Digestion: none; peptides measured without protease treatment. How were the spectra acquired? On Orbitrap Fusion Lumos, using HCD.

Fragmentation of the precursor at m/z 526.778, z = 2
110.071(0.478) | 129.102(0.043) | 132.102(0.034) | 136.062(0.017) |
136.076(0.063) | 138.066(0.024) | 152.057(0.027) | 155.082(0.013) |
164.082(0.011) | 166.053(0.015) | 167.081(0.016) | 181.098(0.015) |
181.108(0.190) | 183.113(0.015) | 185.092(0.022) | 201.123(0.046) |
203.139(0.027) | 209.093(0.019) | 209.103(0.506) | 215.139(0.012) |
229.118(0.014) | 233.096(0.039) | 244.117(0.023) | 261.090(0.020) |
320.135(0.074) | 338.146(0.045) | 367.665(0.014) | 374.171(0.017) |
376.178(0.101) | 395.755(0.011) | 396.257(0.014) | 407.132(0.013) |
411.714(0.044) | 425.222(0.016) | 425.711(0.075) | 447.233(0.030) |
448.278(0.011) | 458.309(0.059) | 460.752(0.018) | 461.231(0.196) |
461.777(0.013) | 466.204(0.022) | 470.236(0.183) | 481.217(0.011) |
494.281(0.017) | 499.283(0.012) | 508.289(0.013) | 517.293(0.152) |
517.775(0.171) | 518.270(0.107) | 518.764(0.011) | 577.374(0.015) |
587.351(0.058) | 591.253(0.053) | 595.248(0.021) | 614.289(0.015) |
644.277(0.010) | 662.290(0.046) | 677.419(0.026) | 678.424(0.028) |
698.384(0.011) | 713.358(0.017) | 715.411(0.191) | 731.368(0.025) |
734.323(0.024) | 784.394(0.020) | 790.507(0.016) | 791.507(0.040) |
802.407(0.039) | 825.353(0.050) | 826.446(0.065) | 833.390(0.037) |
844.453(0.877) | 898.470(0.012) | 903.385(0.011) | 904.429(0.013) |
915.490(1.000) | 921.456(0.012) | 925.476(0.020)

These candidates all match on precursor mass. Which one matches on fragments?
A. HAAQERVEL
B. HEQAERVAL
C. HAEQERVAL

C: HAEQERVAL. How many b and y ions does each candidate match? 6 for A, 11 for B and 15 for C.

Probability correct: 0.99
Peak assignments: y1 132.102; y2 203.139; y4 458.309; y5 587.351; y6 715.411; y7 844.453; y8 915.490; b2 209.103; b3 338.146; b4 466.204; b5 595.248; b6^2+ 376.178; b7^2+ 425.711; b8 921.456; b8^2+ 461.231; y6-NH3 698.384; y7-H2O 826.446; y8-NH3 898.470; b3-H2O 320.135; b6-NH3 734.323; b6-NH3^2+ 367.665; b7-NH3 833.390; b8-NH3 904.429; a2 181.108; precursor-H2O^2+ 517.775; precursor-NH3^2+ 518.270; H immonium 110.071